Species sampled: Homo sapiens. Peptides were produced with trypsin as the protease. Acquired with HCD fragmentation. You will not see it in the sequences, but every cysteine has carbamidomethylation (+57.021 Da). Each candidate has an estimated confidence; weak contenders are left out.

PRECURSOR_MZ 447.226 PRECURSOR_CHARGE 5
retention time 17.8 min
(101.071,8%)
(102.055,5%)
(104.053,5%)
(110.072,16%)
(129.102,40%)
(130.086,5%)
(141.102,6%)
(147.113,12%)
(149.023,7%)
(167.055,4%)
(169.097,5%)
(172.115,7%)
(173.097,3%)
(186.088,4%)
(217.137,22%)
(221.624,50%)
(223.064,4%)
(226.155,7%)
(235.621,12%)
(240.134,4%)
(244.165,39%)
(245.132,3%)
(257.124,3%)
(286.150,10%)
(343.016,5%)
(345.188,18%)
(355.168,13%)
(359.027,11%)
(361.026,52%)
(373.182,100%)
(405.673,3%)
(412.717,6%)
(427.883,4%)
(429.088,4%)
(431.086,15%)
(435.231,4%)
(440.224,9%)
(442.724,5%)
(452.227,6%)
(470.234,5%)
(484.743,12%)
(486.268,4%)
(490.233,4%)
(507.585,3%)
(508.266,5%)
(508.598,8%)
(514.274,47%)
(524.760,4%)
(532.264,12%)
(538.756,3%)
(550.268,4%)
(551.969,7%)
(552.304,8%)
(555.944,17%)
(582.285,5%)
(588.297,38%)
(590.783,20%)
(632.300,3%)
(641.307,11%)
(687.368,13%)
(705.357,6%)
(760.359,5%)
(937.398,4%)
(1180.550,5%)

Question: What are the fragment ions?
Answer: 147.113 -> y1 +K, 244.165 -> y2 +P, 588.297 -> y5 +SQE, 687.368 -> y6 +V, 412.717 -> y7 2+ +H, 484.743 -> y9 2+ +SG, 1180.550 -> y11 +PD, 590.783 -> y11 2+, 641.307 -> y12 2+ +T, 705.357 -> y13 2+ +K, 532.264 -> y15 3+ +GQ, 555.944 -> y16 3+ +A, 286.150 -> b2 +RE, 373.182 -> b3 +S, 470.234 -> b4 +P, 235.621 -> b4 2+, 129.102 -> y1-H2O, 130.086 -> y1-NH3, 226.155 -> y2-H2O, 632.300 -> y12-H2O 2+, 355.168 -> b3-H2O, 452.227 -> b4-H2O, 345.188 -> a3, 141.102 -> PA-CO internal, 169.097 -> PA internal, 186.088 -> GQ internal, 257.124 -> AGQ internal, 101.071 -> immonium Q, 102.055 -> immonium E, 110.072 -> immonium H

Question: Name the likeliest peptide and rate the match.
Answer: {"RESPPAGQKTPDSGHVSQEPK": "firm, 99%"}